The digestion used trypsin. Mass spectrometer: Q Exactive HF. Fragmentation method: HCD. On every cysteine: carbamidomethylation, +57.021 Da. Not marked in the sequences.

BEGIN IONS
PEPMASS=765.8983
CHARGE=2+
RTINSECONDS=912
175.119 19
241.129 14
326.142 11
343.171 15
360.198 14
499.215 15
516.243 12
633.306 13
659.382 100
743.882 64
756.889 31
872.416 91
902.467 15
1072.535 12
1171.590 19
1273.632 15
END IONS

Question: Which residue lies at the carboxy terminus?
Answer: Arginine, i.e. R.

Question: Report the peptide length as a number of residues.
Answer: 13 residues.

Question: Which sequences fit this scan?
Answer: TREEIQDSLVGQR (prob. 0.99)

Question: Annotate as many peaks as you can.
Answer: y1 (175.12), b2-17 (241.13), y3-17 (343.17), y3 (360.20), b4-17 (499.22), b4 (516.24), y6 (659.38), parent-18(2+) (756.89), b7 (872.42), y8 (902.47), b9 (1072.54), b10 (1171.59), y11 (1273.63)

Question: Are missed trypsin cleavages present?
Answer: Yes, 1; the enzyme did not cut after R2.

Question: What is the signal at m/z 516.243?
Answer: The peak at m/z 516.243 is the ion b4, which here means the first 4 residues (TREE), charge 1+.